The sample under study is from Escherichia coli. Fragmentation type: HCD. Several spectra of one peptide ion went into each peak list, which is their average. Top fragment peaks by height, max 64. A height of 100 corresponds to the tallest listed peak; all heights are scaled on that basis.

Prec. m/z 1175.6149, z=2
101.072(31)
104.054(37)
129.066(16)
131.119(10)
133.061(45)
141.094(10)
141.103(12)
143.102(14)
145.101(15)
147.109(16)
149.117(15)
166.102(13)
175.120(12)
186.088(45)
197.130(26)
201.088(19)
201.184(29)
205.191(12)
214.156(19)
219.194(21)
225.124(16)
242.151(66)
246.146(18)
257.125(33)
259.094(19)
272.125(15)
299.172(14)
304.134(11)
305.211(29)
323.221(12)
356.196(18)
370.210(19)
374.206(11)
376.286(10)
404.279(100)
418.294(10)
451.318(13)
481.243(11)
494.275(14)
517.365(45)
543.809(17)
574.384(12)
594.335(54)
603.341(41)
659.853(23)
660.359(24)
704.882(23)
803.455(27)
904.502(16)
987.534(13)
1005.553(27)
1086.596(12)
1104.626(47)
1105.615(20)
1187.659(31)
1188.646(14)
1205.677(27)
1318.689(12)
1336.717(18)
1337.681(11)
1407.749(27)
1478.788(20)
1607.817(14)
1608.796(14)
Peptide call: [+304.2054]-VIGNDTTVTMAAEAGQLQLN
ID confidence: 0.99
Mods: an iTRAQ 8-plex tag on the N-terminus
Elemental formula: C92[13C]7H168N27[15N]O35S
Intensity explained: 66%
Organism: Escherichia coli
Marked peaks:
101.072(31) immonium Q
104.054(37) immonium M
129.066(16) internal AG
131.119(10) none
133.061(45) y1+
141.094(10) none
141.103(12) none
143.102(14) none
145.101(15) none
147.109(16) none
149.117(15) none
166.102(13) none
175.120(12) none
186.088(45) internal GQ
197.130(26) none
201.088(19) internal AE
201.184(29) none
205.191(12) none
214.156(19) internal QL-CO
219.194(21) none
225.124(16) none
242.151(66) internal QL
246.146(18) y2+
257.125(33) internal AGQ
259.094(19) none
272.125(15) internal AAE
299.172(14) internal GQL
304.134(11) internal TMA
305.211(29) intact tag
323.221(12) none
356.196(18) y3-H2O+
370.210(19) internal QLQ
374.206(11) y3+
376.286(10) a1+
404.279(100) b1+
418.294(10) none
451.318(13) none
481.243(11) none
494.275(14) none
517.365(45) b2+
543.809(17) none
574.384(12) b3+
594.335(54) none
603.341(41) none
659.853(23) none
660.359(24) none
704.882(23) none
803.455(27) b5+
904.502(16) b6+
987.534(13) b7-H2O+
1005.553(27) b7+
1086.596(12) b8-H2O+
1104.626(47) b8+
1105.615(20) b8+ M+1
1187.659(31) b9-H2O+
1188.646(14) b9-NH3+
1205.677(27) b9+
1318.689(12) b10-H2O+
1336.717(18) b10+
1337.681(11) none
1407.749(27) b11+
1478.788(20) b12+
1607.817(14) b13+
1608.796(14) b13+ M+1